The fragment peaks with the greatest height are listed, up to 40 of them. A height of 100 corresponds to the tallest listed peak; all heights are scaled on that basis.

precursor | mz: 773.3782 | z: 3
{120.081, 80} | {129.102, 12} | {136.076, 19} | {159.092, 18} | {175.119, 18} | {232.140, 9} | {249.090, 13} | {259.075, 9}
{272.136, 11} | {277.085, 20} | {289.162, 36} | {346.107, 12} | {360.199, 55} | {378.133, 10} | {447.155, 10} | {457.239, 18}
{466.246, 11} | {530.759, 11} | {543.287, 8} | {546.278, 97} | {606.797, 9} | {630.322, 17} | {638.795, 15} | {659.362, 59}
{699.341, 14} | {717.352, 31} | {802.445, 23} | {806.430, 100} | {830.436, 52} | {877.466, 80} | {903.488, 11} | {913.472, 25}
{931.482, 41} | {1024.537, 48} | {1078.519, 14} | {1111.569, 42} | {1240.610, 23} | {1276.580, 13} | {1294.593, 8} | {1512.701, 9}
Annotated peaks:
120.081,imm. F
159.092,imm. W
175.119,y1
232.140,y2
249.090,int. TM(ox)
259.075,int. M(ox)E-H2O
272.136,b2
277.085,int. M(ox)E
289.162,y3
360.199,y4
378.133,int. TM(ox)E
457.239,b9-H2O++
466.246,b9++
530.759,b10-H2O++
543.287,b5
546.278,y5
630.322,b6
638.795,b12-H2O++
659.362,y6
699.341,b7-H2O
717.352,b7
802.445,a8
806.430,y7
830.436,b8
877.466,y8
903.488,a9
913.472,b9-H2O
931.482,b9
1024.537,y9
1078.519,b10
1111.569,y10
1240.610,y11
1276.580,b12-H2O
1294.593,b12
1512.701,b14
First choice: DRLSASSLTM(ox)ESFAFLWAGGR, 99%
Elemental formula: C102H156N28O32S; Calculated monoisotopic mass: 2317.1161 Da; Matched intensity: 94%; Bond coverage: 17 of 20; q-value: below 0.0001; Protein match: Heterogeneous nuclear ribonucleoprotein U (HNRNPU, Q00839); Residues: 304-324; Protein's organism: Homo sapiens; Residues the ladder does not order: D1-R2, L3-A5

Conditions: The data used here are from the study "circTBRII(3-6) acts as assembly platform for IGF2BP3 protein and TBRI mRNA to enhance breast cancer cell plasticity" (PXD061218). Source organism: Homo sapiens. Recorded for this sample: strain: MDA-MB-231; material: cell lysate; extract: RNA pull-down with biotinylated antisense probe, on-bead tryptic digest. For digestion, trypsin was used. Fragment spectra were generated by HCD and measured on Orbitrap Exploris 480.